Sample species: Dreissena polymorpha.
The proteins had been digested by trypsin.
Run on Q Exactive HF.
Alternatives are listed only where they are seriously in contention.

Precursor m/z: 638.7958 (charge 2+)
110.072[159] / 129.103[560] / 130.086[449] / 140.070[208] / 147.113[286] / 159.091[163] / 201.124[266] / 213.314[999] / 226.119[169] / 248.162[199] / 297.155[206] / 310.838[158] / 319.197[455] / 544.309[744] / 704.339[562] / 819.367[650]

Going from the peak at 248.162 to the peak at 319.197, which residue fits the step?
The gap equals 71.035 and corresponds to alanine (A), which has a residue mass of 71.037.

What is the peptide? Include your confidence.
QTDIDC(+57.02)PQATK
Confidence: 99%

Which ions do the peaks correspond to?
129.103	y1-H2O
130.086	y1-NH3
147.113	y1
226.119	internal PQ
248.162	y2
297.155	internal PQA
319.197	y3
544.309	y5
704.339	y6
819.367	y7

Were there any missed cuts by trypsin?
No missed cleavages.

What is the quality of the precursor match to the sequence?
That is an error of +0.4 ppm, since the calculated m/z is 638.7955.

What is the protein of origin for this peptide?
Uncharacterized protein (DPMN_017533, A0A9D4S6G5), residues 165 to 175.

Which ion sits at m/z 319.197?
The peak at m/z 319.197 is the ion y3, which here means the last 3 residues (ATK), charge 1+.